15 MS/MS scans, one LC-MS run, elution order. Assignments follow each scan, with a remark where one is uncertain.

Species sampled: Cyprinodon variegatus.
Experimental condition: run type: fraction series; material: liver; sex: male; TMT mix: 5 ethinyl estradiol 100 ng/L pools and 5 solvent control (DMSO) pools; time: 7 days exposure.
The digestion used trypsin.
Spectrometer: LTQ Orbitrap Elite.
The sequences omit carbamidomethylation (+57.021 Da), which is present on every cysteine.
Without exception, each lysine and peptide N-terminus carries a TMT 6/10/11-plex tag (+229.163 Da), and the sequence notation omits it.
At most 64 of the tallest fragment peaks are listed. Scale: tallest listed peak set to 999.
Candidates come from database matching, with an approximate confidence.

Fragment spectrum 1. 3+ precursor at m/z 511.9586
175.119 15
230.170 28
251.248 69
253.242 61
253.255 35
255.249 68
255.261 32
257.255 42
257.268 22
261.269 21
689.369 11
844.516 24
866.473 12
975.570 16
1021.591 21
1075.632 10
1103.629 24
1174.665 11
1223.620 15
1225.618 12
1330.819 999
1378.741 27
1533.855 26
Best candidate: no confident match

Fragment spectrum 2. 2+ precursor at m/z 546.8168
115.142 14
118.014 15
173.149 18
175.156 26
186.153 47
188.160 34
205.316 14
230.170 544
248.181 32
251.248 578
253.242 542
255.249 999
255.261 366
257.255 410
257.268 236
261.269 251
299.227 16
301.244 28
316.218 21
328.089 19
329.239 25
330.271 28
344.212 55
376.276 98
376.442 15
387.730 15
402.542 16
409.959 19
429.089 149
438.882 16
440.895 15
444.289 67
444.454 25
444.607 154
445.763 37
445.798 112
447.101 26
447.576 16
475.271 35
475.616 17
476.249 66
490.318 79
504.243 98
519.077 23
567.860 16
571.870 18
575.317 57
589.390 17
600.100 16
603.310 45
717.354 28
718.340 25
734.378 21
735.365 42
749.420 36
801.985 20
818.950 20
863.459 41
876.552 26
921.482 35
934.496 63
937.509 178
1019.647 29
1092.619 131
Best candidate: unidentified

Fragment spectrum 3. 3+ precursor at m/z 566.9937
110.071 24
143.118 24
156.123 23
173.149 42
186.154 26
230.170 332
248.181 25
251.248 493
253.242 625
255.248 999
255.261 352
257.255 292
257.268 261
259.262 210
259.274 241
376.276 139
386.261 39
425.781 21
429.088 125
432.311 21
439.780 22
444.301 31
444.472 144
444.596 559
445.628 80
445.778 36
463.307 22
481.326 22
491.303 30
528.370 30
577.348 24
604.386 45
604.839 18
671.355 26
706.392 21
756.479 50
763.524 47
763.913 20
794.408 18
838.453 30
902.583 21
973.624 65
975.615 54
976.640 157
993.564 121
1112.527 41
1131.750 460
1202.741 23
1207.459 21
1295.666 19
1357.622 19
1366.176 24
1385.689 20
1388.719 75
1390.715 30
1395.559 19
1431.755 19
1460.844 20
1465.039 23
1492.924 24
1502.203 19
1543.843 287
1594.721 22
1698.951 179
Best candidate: KGFSDENSK
Assignment confidence: fairly confident
Elemental formula: C66[13C]12H126N15[15N]3O23 | Precursor mass error: +2.1 ppm | Bonds covered: 6 of 8 | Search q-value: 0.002
Fragment matches:
110.071 24 n/a
143.118 24 n/a
156.123 23 n/a
173.149 42 n/a
186.154 26 n/a
230.170 332 tag ion
248.181 25 n/a
251.248 493 n/a
253.242 625 n/a
255.248 999 n/a
255.261 352 n/a
257.255 292 n/a
257.268 261 n/a
259.262 210 n/a
259.274 241 n/a
376.276 139 y1
386.261 39 n/a
425.781 21 n/a
429.088 125 n/a
432.311 21 n/a
439.780 22 b4++
444.301 31 n/a
444.472 144 n/a
444.596 559 n/a
445.628 80 n/a
445.778 36 n/a
463.307 22 y2
481.326 22 n/a
491.303 30 n/a
528.370 30 n/a
577.348 24 y3
604.386 45 n/a
604.839 18 n/a
671.355 26 n/a
706.392 21 y4
756.479 50 n/a
763.524 47 a3
763.913 20 n/a
794.408 18 n/a
838.453 30 n/a
902.583 21 n/a
973.624 65 n/a
975.615 54 n/a
976.640 157 n/a
993.564 121 b5
1112.527 41 y8
1131.750 460 n/a
1202.741 23 n/a
1207.459 21 n/a
1295.666 19 n/a
1357.622 19 n/a
1366.176 24 n/a
1385.689 20 n/a
1388.719 75 n/a
1390.715 30 n/a
1395.559 19 n/a
1431.755 19 n/a
1460.844 20 n/a
1465.039 23 n/a
1492.924 24 n/a
1502.203 19 n/a
1543.843 287 n/a
1594.721 22 n/a
1698.951 179 parent

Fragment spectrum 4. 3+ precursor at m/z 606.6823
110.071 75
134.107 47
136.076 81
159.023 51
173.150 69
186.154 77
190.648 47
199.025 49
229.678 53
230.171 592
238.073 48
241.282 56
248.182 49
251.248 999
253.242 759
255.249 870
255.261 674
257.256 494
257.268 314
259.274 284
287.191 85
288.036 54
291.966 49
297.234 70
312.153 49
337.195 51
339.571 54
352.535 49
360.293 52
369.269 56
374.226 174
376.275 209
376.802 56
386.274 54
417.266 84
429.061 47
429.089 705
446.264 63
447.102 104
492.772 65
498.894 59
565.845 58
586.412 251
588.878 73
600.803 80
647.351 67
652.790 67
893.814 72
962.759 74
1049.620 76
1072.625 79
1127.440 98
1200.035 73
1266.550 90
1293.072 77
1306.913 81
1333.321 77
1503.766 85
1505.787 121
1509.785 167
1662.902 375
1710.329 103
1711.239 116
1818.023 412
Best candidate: unassigned

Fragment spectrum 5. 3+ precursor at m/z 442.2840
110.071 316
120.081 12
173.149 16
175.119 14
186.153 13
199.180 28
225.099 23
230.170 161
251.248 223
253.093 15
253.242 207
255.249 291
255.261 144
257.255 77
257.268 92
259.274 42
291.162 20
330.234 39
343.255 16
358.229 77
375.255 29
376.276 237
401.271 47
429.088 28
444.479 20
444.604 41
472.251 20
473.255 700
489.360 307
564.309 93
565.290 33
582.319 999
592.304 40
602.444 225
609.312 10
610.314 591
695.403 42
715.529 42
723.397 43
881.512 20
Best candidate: QDHLLLK
Assignment confidence: fairly confident
Elemental formula: C55[13C]8H107N13[15N]2O15 | Precursor mass error: +1.6 ppm | Bonds covered: 6 of 6 | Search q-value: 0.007
Fragment matches:
110.071 316 imm H
120.081 12 n/a
173.149 16 n/a
175.119 14 n/a
186.153 13 n/a
199.180 28 n/a
225.099 23 int(DH-CO)
230.170 161 tag ion
251.248 223 n/a
253.093 15 int(DH)
253.242 207 n/a
255.249 291 n/a
255.261 144 n/a
257.255 77 n/a
257.268 92 n/a
259.274 42 n/a
291.162 20 n/a
330.234 39 a1
343.255 16 n/a
358.229 77 b1
375.255 29 n/a
376.276 237 y1
401.271 47 n/a
429.088 28 n/a
444.479 20 n/a
444.604 41 n/a
472.251 20 n/a
473.255 700 b2
489.360 307 y2
564.309 93 n/a
565.290 33 n/a
582.319 999 a3
592.304 40 b3-H2O
602.444 225 y3
609.312 10 n/a
610.314 591 b3
695.403 42 a4
715.529 42 y4
723.397 43 b4
881.512 20 n/a

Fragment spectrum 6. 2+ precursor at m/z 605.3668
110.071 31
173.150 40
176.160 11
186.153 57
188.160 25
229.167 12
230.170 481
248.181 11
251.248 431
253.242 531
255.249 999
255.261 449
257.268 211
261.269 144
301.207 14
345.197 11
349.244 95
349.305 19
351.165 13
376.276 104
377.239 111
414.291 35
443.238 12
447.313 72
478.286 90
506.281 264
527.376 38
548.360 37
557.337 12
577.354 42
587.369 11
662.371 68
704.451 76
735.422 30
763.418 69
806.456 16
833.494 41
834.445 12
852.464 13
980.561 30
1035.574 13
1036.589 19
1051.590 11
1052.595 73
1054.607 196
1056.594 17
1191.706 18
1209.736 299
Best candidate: FEVGTAK
Assignment confidence: leaning
Fragment matches:
110.071 31 n/a
173.150 40 n/a
176.160 11 n/a
186.153 57 n/a
188.160 25 n/a
229.167 12 n/a
230.170 481 tag ion
248.181 11 n/a
251.248 431 n/a
253.242 531 n/a
255.249 999 n/a
255.261 449 n/a
257.268 211 n/a
261.269 144 n/a
301.207 14 n/a
345.197 11 n/a
349.244 95 a1
349.305 19 n/a
351.165 13 n/a
376.276 104 y1
377.239 111 b1
414.291 35 n/a
443.238 12 n/a
447.313 72 y2
478.286 90 a2
506.281 264 b2
527.376 38 n/a
548.360 37 y3
557.337 12 n/a
577.354 42 a3
587.369 11 y4-H2O
662.371 68 b4
704.451 76 y5
735.422 30 a5
763.418 69 b5
806.456 16 n/a
833.494 41 y6
834.445 12 n/a
852.464 13 n/a
980.561 30 n/a
1035.574 13 n/a
1036.589 19 n/a
1051.590 11 n/a
1052.595 73 n/a
1054.607 196 n/a
1056.594 17 n/a
1191.706 18 n/a
1209.736 299 n/a

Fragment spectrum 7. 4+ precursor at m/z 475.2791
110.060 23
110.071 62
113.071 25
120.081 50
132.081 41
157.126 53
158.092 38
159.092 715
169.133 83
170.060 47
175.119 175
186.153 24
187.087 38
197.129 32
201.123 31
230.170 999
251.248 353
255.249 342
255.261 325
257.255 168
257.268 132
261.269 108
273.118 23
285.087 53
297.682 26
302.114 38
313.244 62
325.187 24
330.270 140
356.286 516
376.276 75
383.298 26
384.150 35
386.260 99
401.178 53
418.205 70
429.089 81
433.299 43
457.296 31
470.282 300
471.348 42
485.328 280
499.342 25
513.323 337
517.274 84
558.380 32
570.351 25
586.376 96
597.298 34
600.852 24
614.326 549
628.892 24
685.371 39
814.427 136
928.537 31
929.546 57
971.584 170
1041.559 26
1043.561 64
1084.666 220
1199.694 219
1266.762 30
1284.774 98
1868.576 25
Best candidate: unidentified

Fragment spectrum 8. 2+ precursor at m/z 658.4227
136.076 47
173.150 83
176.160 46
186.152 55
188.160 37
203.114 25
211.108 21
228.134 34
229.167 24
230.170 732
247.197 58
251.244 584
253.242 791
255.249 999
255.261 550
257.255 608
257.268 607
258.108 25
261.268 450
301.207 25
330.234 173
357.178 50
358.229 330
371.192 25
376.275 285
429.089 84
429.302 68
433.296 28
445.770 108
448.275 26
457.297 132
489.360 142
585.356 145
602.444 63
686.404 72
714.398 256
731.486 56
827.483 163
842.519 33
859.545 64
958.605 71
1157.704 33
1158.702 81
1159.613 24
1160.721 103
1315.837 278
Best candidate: QVQELIK
Assignment confidence: fairly confident
Elemental formula: C54[13C]8H108N12[15N]2O16 | Precursor mass error: +2.4 ppm | Bonds covered: 6 of 6 | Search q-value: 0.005
Fragment matches:
136.076 47 n/a
173.150 83 n/a
176.160 46 n/a
186.152 55 n/a
188.160 37 n/a
203.114 25 n/a
211.108 21 n/a
228.134 34 n/a
229.167 24 n/a
230.170 732 tag ion
247.197 58 n/a
251.244 584 n/a
253.242 791 n/a
255.249 999 n/a
255.261 550 n/a
257.255 608 n/a
257.268 607 n/a
258.108 25 n/a
261.268 450 n/a
301.207 25 n/a
330.234 173 a1
357.178 50 int(VQE)
358.229 330 b1
371.192 25 int(QEL)
376.275 285 y1
429.089 84 n/a
429.302 68 a2
433.296 28 n/a
445.770 108 n/a
448.275 26 n/a
457.297 132 b2
489.360 142 y2
585.356 145 b3
602.444 63 y3
686.404 72 a4
714.398 256 b4
731.486 56 y4
827.483 163 b5
842.519 33 y5-NH3
859.545 64 y5
958.605 71 y6
1157.704 33 n/a
1158.702 81 n/a
1159.613 24 n/a
1160.721 103 n/a
1315.837 278 parent

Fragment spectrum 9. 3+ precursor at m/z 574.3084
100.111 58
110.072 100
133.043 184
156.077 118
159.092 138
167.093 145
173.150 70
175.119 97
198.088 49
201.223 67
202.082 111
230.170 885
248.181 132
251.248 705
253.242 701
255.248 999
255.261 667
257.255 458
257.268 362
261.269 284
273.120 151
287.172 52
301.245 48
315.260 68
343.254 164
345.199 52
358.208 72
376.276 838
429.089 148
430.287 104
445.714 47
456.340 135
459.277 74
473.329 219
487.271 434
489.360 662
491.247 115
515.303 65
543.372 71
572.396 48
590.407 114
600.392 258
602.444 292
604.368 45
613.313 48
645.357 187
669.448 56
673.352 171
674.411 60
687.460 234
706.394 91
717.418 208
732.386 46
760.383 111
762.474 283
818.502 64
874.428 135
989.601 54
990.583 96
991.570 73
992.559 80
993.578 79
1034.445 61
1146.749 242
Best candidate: unidentified

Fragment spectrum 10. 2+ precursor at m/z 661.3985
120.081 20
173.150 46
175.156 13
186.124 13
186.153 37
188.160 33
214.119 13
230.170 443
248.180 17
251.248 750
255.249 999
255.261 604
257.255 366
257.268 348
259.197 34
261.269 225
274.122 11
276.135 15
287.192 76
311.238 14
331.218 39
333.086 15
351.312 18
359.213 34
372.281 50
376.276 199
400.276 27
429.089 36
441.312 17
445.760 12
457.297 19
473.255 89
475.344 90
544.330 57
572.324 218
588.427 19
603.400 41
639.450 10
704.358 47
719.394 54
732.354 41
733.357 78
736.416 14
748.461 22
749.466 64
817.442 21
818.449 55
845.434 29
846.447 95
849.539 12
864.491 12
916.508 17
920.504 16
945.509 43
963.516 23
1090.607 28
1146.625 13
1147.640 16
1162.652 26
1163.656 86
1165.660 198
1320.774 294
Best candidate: ENVFQVK
Assignment confidence: leaning
Fragment matches:
120.081 20 imm F
173.150 46 n/a
175.156 13 n/a
186.124 13 n/a
186.153 37 n/a
188.160 33 n/a
214.119 13 n/a
230.170 443 tag ion
248.180 17 n/a
251.248 750 n/a
255.249 999 n/a
255.261 604 n/a
257.255 366 n/a
257.268 348 n/a
259.197 34 n/a
261.269 225 n/a
274.122 11 n/a
276.135 15 n/a
287.192 76 n/a
311.238 14 n/a
331.218 39 a1
333.086 15 n/a
351.312 18 n/a
359.213 34 b1
372.281 50 n/a
376.276 199 y1
400.276 27 n/a
429.089 36 n/a
441.312 17 n/a
445.760 12 n/a
457.297 19 n/a
473.255 89 b2
475.344 90 y2
544.330 57 a3
572.324 218 b3
588.427 19 n/a
603.400 41 y3
639.450 10 n/a
704.358 47 n/a
719.394 54 b4
732.354 41 n/a
733.357 78 n/a
736.416 14 n/a
748.461 22 n/a
749.466 64 n/a
817.442 21 n/a
818.449 55 n/a
845.434 29 n/a
846.447 95 n/a
849.539 12 y5
864.491 12 n/a
916.508 17 n/a
920.504 16 n/a
945.509 43 n/a
963.516 23 n/a
1090.607 28 n/a
1146.625 13 n/a
1147.640 16 n/a
1162.652 26 n/a
1163.656 86 n/a
1165.660 198 n/a
1320.774 294 n/a
Looks chimeric with: GLGDCLVK/2 at m/z 660.39, with b2 (400.276), b3 (457.297), y3 (588.427), b5 (732.354), y4 (748.461), b6 (845.434), y6 (920.504)

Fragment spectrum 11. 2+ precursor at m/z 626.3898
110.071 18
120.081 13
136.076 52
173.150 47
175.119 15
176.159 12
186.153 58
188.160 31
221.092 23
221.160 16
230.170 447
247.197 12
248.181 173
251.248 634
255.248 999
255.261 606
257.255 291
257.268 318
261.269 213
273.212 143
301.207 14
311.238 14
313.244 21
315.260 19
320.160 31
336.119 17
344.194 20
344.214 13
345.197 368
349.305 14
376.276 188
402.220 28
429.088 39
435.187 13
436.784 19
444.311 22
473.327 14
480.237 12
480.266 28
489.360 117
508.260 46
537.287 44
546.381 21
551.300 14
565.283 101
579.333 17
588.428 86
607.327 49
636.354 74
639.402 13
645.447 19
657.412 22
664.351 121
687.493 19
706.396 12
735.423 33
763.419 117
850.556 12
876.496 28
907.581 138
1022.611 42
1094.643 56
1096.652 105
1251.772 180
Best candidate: DYVVGLK
Assignment confidence: fairly confident
Elemental formula: C53[13C]8H100N10[15N]2O15 | Precursor mass error: +0.8 ppm | Bonds covered: 6 of 6 | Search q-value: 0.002
Fragment matches:
110.071 18 n/a
120.081 13 n/a
136.076 52 imm Y
173.150 47 n/a
175.119 15 n/a
176.159 12 n/a
186.153 58 n/a
188.160 31 n/a
221.092 23 n/a
221.160 16 n/a
230.170 447 tag ion
247.197 12 n/a
248.181 173 n/a
251.248 634 n/a
255.248 999 n/a
255.261 606 n/a
257.255 291 n/a
257.268 318 n/a
261.269 213 n/a
273.212 143 n/a
301.207 14 n/a
311.238 14 n/a
313.244 21 n/a
315.260 19 n/a
320.160 31 n/a
336.119 17 n/a
344.194 20 n/a
344.214 13 n/a
345.197 368 b1
349.305 14 n/a
376.276 188 y1
402.220 28 n/a
429.088 39 n/a
435.187 13 n/a
436.784 19 n/a
444.311 22 n/a
473.327 14 n/a
480.237 12 n/a
480.266 28 a2
489.360 117 y2
508.260 46 b2
537.287 44 n/a
546.381 21 y3
551.300 14 n/a
565.283 101 n/a
579.333 17 a3
588.428 86 n/a
607.327 49 b3
636.354 74 n/a
639.402 13 n/a
645.447 19 y4
657.412 22 n/a
664.351 121 n/a
687.493 19 n/a
706.396 12 b4
735.423 33 a5
763.419 117 b5
850.556 12 n/a
876.496 28 b6
907.581 138 y6
1022.611 42 n/a
1094.643 56 n/a
1096.652 105 n/a
1251.772 180 parent

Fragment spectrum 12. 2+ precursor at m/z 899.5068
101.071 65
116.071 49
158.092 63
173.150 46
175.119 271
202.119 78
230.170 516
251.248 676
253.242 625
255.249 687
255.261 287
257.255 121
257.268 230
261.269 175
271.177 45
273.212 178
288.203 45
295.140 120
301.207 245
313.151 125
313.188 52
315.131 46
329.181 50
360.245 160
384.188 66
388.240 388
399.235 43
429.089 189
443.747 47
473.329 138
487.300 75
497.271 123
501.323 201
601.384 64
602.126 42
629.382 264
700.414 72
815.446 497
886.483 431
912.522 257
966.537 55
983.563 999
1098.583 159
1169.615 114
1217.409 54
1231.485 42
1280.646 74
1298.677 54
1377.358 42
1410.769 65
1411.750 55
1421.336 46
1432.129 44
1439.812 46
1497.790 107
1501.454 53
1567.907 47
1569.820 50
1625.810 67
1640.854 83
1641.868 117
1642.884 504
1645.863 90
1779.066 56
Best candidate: no confident match

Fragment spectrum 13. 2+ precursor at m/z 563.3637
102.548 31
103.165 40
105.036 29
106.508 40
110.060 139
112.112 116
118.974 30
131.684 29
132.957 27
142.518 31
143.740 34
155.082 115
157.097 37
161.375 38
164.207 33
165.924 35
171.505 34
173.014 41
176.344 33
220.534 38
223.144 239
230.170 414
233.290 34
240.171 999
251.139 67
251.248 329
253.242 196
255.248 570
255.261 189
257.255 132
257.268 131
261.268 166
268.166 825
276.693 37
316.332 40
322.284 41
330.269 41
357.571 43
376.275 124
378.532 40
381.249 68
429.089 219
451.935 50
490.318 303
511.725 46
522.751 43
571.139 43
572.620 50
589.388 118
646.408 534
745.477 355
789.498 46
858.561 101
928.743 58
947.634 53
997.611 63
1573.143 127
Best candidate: no peptide assigned

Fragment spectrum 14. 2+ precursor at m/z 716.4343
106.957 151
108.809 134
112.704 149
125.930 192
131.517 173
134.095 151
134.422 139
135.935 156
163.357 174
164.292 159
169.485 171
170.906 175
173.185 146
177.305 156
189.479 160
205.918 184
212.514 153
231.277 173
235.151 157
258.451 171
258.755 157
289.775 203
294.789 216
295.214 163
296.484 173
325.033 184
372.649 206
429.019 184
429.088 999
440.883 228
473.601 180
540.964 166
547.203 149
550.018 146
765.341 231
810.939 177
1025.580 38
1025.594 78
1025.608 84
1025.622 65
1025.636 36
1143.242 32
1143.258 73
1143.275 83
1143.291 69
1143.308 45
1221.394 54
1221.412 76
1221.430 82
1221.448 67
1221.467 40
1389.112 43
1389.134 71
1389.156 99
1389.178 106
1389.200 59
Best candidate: no reliable match

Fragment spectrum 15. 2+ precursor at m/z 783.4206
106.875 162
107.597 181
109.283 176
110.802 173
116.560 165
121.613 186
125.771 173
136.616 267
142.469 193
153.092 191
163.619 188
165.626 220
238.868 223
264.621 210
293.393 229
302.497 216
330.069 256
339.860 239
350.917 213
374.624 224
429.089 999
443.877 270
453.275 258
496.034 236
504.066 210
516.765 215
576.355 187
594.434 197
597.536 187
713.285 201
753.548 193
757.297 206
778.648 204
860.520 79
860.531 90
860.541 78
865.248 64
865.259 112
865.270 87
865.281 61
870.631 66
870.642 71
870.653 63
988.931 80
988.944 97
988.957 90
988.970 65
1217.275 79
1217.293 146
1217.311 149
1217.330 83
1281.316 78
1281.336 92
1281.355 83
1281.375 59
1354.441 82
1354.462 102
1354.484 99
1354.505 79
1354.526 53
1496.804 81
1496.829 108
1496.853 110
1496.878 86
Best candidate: unidentified